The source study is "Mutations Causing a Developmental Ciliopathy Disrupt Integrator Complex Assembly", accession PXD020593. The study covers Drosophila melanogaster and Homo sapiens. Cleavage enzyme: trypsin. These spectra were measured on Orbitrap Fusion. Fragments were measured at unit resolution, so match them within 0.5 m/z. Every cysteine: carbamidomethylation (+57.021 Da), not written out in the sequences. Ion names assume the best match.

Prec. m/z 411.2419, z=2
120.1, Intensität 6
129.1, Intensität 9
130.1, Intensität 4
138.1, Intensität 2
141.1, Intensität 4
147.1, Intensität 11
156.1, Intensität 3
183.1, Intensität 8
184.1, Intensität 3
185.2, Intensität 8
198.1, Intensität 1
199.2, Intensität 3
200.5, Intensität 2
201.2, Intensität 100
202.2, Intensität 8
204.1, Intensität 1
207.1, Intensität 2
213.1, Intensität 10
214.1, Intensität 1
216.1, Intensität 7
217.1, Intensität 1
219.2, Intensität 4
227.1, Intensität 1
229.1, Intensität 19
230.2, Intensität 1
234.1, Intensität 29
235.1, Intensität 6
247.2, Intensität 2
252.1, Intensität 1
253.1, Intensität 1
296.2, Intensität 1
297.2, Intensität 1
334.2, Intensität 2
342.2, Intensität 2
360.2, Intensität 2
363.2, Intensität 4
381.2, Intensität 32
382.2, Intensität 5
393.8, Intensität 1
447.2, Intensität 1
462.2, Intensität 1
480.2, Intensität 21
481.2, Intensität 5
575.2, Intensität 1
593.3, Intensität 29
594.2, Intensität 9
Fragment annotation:
  120.1 imm F
  129.1 y1-H2O
  147.1 y1
  201.2 a2
  216.1 y2-H2O
  229.1 b2
  234.1 y2
  342.2 b3
  363.2 y3-H2O
  381.2 y3
  382.2 y3 isotope
  480.2 y4
  481.2 y4 isotope
  593.3 y5
  594.2 y5 isotope
Likeliest peptide: DLLVFSK (99%)
Molecular formula: C39H64N8O11; Precursor error: -0.3 ppm; Cleavages seen: 5 of 6; Source protein: Telomere-associated protein RIF1 (Rif1, Q9XZ34); Residues: 1057-1063; Protein's organism: Drosophila melanogaster; Observed mass: 820.469 Da